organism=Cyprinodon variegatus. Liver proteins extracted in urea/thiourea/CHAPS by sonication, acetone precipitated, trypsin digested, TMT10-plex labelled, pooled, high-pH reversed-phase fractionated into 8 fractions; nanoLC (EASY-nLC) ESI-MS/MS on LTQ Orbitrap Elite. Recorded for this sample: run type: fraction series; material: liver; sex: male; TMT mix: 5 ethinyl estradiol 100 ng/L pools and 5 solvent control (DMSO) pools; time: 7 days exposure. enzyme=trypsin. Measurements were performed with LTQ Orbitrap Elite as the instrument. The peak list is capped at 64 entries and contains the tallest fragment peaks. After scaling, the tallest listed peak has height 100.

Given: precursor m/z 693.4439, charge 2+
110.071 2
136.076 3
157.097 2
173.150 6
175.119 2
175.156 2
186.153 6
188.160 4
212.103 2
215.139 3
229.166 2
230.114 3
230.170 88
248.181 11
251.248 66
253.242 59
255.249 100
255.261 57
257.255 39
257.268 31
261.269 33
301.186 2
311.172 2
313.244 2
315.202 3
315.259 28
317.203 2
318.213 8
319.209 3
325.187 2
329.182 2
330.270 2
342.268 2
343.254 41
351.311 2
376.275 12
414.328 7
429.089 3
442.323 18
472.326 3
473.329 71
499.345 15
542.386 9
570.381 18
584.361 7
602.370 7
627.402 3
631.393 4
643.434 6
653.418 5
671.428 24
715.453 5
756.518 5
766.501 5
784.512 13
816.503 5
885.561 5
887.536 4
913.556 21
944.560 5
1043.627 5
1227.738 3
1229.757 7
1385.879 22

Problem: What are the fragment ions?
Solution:
- 230.170: whole tag
- 473.329: y2+
- 343.254: b1+
- 315.259: a1+
- 671.428: b5+
- 1385.879: precursor+
- 913.556: b7+
- 442.323: b2+
- 570.381: b4+
- 499.345: b3+
- 784.512: b6+
- 376.275: y1+
- 542.386: a4+
- 584.361: y3-H2O+
- 602.370: y3+
- 414.328: a2+
- 643.434: a5+
- 1043.627: y8+
- 653.418: b5-H2O+
- 816.503: y5+
- 766.501: b6-H2O+
- 885.561: a7+
- 944.560: y7+
- 715.453: y4+
- 756.518: a6+
- 887.536: y6+
- 230.114: internal-GAT
- 212.103: internal-GAT-H2O
- 329.182: internal-VGAT

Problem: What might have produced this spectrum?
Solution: [+229.1629]-LVGATLEPK[+229.1629] (0.99)